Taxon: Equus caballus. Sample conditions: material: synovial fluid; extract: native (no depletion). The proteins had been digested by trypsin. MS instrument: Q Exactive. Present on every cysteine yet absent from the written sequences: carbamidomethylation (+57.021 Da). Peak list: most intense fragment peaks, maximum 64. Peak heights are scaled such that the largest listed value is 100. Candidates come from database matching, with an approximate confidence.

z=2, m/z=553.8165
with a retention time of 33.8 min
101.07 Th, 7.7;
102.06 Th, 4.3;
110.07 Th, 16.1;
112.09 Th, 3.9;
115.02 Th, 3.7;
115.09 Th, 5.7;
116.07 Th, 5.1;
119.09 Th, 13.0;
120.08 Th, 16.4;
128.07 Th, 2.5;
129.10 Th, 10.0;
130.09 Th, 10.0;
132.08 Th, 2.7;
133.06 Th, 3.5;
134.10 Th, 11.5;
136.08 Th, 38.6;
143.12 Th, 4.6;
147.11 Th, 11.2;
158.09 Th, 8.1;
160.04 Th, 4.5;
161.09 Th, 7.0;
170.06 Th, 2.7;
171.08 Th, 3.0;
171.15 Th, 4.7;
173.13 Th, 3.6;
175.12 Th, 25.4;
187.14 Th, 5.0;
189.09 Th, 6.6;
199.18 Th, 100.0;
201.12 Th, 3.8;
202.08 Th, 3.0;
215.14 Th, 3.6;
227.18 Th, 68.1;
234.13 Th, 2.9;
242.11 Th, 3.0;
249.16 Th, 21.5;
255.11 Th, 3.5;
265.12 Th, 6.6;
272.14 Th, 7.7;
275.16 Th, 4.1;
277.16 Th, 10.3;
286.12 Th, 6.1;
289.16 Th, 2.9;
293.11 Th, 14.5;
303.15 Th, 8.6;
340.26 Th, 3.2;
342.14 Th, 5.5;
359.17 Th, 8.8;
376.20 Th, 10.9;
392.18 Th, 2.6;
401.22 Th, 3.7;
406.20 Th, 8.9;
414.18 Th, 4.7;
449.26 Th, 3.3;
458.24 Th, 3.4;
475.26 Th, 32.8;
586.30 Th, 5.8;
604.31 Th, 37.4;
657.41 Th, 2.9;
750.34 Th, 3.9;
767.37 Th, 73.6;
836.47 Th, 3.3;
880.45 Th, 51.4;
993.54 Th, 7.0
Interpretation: LLIYEGN(+0.98)KR
Match confidence: 30%
Close rivals: none
Observed mass: 1105.618 Da
Peak identities: 102.06 is Imm-E, 112.09 is Imm-R-NH3, 136.08 is Imm-Y, 158.09 is y1-NH3, 175.12 is y1, 199.18 is a2, 227.18 is b2, 249.16 is internal IY-CO, 265.12 is internal YE-CO, 277.16 is internal IY, 293.11 is internal YE, 340.26 is b3, 401.22 is y3-NH3, 406.20 is internal IYE, 458.24 is y4-NH3, 475.26 is y4, 586.30 is y5-H2O, 604.31 is y5, 750.34 is y6-NH3, 767.37 is y6, 880.45 is y7, 993.54 is y8